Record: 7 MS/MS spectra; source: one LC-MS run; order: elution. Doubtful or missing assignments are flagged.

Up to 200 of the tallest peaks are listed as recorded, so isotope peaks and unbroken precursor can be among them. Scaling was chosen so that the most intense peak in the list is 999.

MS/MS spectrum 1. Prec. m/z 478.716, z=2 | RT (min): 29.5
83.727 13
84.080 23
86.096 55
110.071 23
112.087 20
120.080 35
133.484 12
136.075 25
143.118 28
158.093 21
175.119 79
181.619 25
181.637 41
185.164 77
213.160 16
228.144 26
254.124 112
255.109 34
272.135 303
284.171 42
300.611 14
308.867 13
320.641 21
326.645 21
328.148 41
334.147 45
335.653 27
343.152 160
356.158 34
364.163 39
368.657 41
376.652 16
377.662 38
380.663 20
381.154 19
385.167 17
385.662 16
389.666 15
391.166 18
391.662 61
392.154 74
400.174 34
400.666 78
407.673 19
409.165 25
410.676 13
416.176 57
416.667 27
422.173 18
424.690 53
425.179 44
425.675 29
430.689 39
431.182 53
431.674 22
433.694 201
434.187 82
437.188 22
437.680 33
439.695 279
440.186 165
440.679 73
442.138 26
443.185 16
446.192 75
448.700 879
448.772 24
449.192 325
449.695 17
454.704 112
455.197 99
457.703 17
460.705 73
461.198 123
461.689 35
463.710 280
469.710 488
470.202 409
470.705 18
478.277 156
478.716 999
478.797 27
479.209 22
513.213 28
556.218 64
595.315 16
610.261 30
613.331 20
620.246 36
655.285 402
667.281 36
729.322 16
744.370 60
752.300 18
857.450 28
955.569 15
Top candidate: no confident match
Neutral mass: 955.417 Da

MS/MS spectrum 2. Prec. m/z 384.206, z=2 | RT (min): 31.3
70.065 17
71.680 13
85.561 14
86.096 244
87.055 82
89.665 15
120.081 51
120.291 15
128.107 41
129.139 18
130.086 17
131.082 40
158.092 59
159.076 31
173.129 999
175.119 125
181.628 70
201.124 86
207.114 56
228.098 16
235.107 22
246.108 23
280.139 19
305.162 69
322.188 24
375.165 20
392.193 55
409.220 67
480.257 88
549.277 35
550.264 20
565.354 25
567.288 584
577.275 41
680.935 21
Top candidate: no peptide assigned
Neutral mass: 766.397 Da

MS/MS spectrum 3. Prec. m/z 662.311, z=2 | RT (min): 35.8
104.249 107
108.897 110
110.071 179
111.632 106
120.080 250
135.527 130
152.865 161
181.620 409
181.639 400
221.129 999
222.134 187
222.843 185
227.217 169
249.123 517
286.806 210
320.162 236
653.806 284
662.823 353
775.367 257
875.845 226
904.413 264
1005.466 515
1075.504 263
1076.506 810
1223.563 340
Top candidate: no peptide assigned
Neutral mass: 1322.607 Da

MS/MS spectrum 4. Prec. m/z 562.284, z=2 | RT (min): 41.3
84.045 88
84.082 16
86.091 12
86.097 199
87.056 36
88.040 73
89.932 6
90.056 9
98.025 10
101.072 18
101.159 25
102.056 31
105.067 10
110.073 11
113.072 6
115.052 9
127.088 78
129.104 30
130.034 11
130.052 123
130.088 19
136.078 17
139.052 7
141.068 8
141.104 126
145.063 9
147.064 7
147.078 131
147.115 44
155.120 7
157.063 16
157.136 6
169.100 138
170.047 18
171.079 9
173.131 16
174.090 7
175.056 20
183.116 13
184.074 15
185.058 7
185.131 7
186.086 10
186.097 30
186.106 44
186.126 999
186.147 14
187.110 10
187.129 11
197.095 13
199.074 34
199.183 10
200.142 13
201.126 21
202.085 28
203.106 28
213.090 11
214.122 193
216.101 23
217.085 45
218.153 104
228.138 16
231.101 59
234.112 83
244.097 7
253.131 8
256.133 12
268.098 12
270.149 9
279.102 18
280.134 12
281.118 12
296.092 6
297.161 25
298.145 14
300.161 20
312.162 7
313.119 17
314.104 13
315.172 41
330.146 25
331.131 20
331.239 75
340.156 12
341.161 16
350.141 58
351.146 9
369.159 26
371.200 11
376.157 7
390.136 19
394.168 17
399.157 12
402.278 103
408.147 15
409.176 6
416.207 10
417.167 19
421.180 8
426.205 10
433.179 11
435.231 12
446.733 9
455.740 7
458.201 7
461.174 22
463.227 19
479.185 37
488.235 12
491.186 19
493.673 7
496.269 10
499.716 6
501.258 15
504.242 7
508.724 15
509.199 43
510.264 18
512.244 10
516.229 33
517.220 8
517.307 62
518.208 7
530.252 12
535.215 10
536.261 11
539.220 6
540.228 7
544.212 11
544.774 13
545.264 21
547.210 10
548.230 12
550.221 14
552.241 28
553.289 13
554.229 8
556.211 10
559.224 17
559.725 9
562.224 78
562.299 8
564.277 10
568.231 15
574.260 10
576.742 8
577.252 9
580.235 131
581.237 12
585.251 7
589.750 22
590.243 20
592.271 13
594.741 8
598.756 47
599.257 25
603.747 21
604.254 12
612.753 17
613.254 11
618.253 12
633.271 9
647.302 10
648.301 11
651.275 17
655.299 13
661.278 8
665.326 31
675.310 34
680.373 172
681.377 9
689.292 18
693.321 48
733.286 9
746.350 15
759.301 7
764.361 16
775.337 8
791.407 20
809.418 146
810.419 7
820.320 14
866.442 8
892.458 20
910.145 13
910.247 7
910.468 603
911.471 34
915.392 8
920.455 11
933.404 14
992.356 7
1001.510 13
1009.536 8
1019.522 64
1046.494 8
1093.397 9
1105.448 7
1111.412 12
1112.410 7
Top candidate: NSLEYEIGAK (90%)
Formula: C49H78N12O18
Calculated monoisotopic mass: 1122.5557 Da
Protein: (thale cress) hypothetical protein (AT9943_LOCUS12471, A0A7G2ETX9)
Location: 11-20
Organism: Arabidopsis thaliana
Neutral mass: 1122.553 Da
Marked peaks: 84.05: E-H2O immonium, 84.08: K-NH3 immonium, 86.10: L/I immonium, 87.06: a1, 102.06: E immonium, 129.10: y1-H2O, 130.09: y1-NH3, 136.08: Y immonium, 147.12: y1, 174.09: a2, 184.07: b2-H2O, 185.06: b2-NH3, 200.14: y2-H2O, 201.13: y2-NH3, 202.09: b2, 218.15: y2, 297.16: b3-H2O, 298.15: b3-NH3, 315.17: b3, 426.21: b4-H2O, 496.27: y9-H2O(2+), 517.31: y5, 553.29: precursor-H2O(2+), 680.37: y6, 681.38: y6+i, 791.41: y7-H2O, 809.42: y7, 810.42: y7+i, 1009.54: y9

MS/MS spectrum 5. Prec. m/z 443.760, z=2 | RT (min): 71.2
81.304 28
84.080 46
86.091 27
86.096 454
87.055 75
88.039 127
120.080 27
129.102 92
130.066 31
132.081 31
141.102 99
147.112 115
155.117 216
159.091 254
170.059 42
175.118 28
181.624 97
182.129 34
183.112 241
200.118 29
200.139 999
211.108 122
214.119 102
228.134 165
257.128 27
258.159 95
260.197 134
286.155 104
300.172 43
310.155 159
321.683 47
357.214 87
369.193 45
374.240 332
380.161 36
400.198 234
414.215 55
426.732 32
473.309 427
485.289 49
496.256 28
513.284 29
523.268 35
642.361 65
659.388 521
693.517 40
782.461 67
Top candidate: not identified
Neutral mass: 885.505 Da

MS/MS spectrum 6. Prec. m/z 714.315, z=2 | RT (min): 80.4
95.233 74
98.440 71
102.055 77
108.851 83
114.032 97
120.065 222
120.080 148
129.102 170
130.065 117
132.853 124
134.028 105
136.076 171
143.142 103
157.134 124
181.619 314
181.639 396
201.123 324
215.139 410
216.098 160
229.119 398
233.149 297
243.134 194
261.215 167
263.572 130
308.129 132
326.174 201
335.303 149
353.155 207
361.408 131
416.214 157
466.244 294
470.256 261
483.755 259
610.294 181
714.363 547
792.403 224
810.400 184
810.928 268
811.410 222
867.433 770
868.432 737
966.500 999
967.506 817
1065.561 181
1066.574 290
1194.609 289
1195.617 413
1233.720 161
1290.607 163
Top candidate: no peptide assigned
Neutral mass: 1426.615 Da

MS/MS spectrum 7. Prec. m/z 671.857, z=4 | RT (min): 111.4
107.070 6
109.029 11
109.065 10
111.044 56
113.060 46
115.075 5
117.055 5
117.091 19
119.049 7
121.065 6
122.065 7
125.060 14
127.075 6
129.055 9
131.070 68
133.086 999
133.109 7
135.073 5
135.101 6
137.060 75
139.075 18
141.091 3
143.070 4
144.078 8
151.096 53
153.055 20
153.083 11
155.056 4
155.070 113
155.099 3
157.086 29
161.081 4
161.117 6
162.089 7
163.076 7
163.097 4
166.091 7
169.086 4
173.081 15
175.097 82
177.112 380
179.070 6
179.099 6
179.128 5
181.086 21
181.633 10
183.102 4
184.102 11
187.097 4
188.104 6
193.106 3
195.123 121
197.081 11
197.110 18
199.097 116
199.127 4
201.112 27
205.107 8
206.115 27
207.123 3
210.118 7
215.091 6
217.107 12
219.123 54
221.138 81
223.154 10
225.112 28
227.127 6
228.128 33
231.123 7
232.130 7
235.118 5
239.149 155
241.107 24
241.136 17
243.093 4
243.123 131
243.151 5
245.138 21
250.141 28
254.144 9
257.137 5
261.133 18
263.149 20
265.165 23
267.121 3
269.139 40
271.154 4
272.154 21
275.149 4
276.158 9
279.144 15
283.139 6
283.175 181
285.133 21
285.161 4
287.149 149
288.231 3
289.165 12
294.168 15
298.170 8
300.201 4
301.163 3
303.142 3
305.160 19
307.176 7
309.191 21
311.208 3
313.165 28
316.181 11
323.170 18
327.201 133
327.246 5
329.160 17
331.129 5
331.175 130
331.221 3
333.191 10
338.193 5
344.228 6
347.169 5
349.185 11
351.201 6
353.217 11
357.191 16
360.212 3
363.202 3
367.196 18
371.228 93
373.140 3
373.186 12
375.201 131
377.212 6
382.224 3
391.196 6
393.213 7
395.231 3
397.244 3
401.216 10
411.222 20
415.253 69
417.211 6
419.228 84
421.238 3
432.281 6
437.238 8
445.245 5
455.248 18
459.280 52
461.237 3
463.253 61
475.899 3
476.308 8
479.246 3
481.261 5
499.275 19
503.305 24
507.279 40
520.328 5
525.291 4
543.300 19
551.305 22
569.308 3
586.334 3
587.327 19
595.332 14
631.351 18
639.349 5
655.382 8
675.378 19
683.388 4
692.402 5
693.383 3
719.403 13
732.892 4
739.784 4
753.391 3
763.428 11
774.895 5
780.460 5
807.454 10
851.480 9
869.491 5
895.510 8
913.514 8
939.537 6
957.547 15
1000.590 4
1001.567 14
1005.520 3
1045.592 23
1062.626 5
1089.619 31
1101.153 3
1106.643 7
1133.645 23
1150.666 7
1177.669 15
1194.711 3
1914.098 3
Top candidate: unassigned
Neutral mass: 2683.399 Da

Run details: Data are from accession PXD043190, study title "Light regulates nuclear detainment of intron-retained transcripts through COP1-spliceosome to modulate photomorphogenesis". Taxon: Arabidopsis thaliana. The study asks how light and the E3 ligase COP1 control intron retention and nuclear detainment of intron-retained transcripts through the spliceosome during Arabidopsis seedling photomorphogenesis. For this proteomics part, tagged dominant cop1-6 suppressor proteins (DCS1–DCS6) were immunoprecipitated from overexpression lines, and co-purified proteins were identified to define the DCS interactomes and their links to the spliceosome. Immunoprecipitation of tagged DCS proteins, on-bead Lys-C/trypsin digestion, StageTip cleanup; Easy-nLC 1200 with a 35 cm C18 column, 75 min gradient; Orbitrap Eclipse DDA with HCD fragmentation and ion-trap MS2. Protease used: trypsin. Precursors were fragmented using HCD.